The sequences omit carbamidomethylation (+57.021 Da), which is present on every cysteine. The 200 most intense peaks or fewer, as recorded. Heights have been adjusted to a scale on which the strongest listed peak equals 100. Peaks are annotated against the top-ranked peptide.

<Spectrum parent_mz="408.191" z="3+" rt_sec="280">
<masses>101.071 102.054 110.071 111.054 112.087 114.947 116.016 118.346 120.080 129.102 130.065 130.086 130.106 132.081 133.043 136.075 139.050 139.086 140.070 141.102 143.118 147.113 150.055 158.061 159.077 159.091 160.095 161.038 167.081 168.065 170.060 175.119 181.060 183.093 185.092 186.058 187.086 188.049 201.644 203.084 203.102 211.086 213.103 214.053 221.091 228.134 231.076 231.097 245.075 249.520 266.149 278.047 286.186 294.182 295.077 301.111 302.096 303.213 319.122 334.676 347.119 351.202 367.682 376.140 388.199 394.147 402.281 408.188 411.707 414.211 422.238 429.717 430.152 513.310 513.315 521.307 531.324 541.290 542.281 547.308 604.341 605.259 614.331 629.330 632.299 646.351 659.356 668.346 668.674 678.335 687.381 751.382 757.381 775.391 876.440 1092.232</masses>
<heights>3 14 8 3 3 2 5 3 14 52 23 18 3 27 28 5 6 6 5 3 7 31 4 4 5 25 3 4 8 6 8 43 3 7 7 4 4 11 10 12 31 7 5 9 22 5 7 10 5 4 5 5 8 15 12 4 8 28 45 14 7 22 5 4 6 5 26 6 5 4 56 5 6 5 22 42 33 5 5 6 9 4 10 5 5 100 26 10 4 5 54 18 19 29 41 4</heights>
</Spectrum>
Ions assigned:
ion	m/z
y1	175.119
y2	303.213
y3	402.281
y3(2+)	201.644
y4	531.324
y5	646.351
y6	775.391
y6(2+)	388.199
y7	876.440
b2	347.119
y2-NH3	286.186
y4-H2O	513.315
y5-NH3	629.330
y6-H2O	757.381
y7-H2O(2+)	429.717
b3-H2O	430.152
a1	133.043
a2	319.122
prec(3+)	408.188
E immonium	102.054
R-NH3 immonium	112.087
W immonium	159.091
W immonium 13C	160.095
Interpretation: CWTEDEVKR
Reliability: 90%
Theoretical neutral mass: 1221.5448 Da | Precursor neutral mass: 1221.551 Da | Order not shown by the fragments: C1-W2

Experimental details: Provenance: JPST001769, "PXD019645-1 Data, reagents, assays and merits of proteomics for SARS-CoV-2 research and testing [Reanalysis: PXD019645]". Peptides were generated by digestion with trypsin. MS instrument: Orbitrap Fusion Lumos.